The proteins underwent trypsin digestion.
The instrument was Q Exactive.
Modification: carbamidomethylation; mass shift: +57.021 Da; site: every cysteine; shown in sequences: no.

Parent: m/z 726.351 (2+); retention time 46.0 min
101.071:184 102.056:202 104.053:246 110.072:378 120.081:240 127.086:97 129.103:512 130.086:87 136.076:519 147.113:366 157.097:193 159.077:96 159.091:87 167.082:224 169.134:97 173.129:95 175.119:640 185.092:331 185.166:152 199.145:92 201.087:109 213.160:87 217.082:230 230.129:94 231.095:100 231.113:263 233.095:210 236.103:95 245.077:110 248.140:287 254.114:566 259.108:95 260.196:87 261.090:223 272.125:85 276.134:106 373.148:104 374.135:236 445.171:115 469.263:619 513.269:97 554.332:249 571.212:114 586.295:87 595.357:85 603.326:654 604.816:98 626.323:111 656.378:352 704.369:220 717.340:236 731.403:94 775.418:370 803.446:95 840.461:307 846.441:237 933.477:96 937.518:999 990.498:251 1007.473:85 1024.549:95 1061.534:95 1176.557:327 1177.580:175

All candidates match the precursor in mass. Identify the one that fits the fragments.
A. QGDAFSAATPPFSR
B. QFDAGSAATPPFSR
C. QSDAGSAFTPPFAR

B, QFDAGSAATPPFSR.

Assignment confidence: 0.99
Annotation:
  603.326 y5
  175.119 y1
  775.418 y7
  1176.557 y12
  248.140 a2
  990.498 y10
  120.081 immonium F
  846.441 y8
  717.340 precursor-H2O^2+
  374.135 b3-NH3
  704.369 y6
  101.071 a1
  445.171 b4-NH3
  276.134 b2
  373.148 b3-H2O
  933.477 y9
  1061.534 y11
  259.108 b2-NH3
  586.295 y5-NH3